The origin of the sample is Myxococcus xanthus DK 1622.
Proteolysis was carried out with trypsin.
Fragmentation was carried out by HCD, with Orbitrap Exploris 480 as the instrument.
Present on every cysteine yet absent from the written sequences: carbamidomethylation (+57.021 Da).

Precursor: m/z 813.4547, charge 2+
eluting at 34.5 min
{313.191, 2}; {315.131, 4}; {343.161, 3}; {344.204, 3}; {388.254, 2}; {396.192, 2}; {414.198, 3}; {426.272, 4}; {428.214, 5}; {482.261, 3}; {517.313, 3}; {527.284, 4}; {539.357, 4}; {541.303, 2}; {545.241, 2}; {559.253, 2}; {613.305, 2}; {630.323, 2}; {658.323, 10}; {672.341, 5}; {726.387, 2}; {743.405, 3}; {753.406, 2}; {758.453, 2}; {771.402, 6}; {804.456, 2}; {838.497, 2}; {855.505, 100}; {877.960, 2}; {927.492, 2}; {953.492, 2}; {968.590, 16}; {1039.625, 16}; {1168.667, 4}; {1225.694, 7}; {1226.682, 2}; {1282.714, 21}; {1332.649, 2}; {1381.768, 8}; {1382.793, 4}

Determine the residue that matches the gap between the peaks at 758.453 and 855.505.
Gap 97.052: proline (P), residue mass 97.053.

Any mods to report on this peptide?
None to report.

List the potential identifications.
* LMVGGEALPGALAASLR (confidence 99%)

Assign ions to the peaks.
315.131 → int(GGEA)
343.161 → int(VGGE)
344.204 → b3+
517.313 → y5+
658.323 → b7+
753.406 → b8-H2O+
758.453 → y8+
771.402 → b8+
804.456 → p-H2O++
855.505 → y9+
968.590 → y10+
1039.625 → y11+
1168.667 → y12+
1225.694 → y13+
1282.714 → y14+
1381.768 → y15+

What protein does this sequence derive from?
Non-ribosomal peptide synthase (MXAN_4532, Q1D3S3), residues 1801 to 1817.

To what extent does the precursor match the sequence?
The calculated m/z is 813.4558, so the error is -1.4 ppm.